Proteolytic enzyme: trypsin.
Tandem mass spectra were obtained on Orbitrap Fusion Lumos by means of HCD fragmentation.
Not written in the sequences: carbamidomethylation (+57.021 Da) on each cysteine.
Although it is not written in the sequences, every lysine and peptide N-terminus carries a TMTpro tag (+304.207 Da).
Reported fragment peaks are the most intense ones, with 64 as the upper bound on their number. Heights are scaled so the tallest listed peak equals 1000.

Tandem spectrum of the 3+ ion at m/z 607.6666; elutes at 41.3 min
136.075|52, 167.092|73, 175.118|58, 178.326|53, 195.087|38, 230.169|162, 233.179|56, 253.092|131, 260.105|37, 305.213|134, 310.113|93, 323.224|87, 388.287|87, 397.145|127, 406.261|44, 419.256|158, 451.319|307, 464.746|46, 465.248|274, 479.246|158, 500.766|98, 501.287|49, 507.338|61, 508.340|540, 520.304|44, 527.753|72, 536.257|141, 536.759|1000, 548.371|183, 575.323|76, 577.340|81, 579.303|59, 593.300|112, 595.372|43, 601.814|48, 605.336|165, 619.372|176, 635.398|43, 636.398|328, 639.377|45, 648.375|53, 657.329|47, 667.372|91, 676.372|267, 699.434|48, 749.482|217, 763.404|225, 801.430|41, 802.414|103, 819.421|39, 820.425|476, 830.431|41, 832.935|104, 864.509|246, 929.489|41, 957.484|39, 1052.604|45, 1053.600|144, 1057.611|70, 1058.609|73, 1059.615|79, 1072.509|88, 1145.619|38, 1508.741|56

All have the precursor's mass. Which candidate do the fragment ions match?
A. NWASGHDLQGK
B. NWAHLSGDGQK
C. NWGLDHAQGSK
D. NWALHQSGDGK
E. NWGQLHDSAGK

Selected: A, NWASGHDLQGK.

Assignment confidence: confident, 99%
Peak annotations: 167.092: internal GH-CO, 195.087: internal GH, 253.092: internal HD, 305.213: cleaved tag, 310.113: internal GHD, 397.145: internal SGHD, 419.256: b1, 451.319: y1, 479.246: b6++, 501.287: y6++, 508.340: y2, 527.753: b7-H2O++, 536.759: b7++, 577.340: a2, 593.300: b8++, 605.336: b2, 619.372: y3-NH3, 636.398: y3, 648.375: a3, 657.329: b9++, 676.372: b3, 749.482: y4, 763.404: b4, 802.414: b5-H2O, 820.425: b5, 864.509: y5, 929.489: a6, 957.484: b6, 1072.509: b7, 1145.619: y8